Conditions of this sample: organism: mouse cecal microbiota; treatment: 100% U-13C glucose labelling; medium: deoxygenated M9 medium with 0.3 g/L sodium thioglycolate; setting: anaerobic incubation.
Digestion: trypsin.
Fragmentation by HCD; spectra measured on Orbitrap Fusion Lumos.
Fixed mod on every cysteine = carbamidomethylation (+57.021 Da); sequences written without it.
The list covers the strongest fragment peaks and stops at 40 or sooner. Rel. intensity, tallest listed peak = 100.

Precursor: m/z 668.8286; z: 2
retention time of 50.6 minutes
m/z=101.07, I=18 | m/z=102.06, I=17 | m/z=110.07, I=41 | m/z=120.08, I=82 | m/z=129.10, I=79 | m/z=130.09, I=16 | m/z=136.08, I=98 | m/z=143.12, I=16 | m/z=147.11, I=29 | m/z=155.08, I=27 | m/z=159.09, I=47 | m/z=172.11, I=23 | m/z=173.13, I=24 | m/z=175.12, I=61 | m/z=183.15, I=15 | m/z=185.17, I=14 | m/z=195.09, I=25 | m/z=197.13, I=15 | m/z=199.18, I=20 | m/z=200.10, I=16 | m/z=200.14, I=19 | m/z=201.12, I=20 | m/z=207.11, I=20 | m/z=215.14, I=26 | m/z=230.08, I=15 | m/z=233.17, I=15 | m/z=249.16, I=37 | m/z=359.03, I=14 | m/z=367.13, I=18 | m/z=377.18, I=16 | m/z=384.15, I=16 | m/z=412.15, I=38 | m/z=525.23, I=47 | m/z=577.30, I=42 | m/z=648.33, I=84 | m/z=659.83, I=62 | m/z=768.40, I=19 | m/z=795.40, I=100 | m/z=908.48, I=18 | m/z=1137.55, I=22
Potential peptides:
  QADNLFASLSDR (confidence 99%)
Theoretical neutral mass: 1335.6419 Da | Precursor mass error: +0.6 ppm | Share of listed intensity explained: 52% | Bond coverage: 7 of 11 | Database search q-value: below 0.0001
Matched peaks:
m/z=101.07, I=18 [a1] | m/z=102.06, I=17 [unknown] | m/z=110.07, I=41 [unknown] | m/z=120.08, I=82 [immonium F] | m/z=129.10, I=79 [unknown] | m/z=130.09, I=16 [unknown] | m/z=136.08, I=98 [unknown] | m/z=143.12, I=16 [unknown] | m/z=147.11, I=29 [unknown] | m/z=155.08, I=27 [unknown] | m/z=159.09, I=47 [unknown] | m/z=172.11, I=23 [a2] | m/z=173.13, I=24 [SL-28 internal] | m/z=175.12, I=61 [y1] | m/z=183.15, I=15 [unknown] | m/z=185.17, I=14 [unknown] | m/z=195.09, I=25 [unknown] | m/z=197.13, I=15 [unknown] | m/z=199.18, I=20 [unknown] | m/z=200.10, I=16 [b2] | m/z=200.14, I=19 [unknown] | m/z=201.12, I=20 [SL internal] | m/z=207.11, I=20 [unknown] | m/z=215.14, I=26 [unknown] | m/z=230.08, I=15 [DN internal] | m/z=233.17, I=15 [unknown] | m/z=249.16, I=37 [unknown] | m/z=359.03, I=14 [unknown] | m/z=367.13, I=18 [unknown] | m/z=377.18, I=16 [y3] | m/z=384.15, I=16 [unknown] | m/z=412.15, I=38 [b4-17] | m/z=525.23, I=47 [b5-17] | m/z=577.30, I=42 [y5] | m/z=648.33, I=84 [y6] | m/z=659.83, I=62 [prec-18^2+] | m/z=768.40, I=19 [unknown] | m/z=795.40, I=100 [y7] | m/z=908.48, I=18 [y8] | m/z=1137.55, I=22 [y10]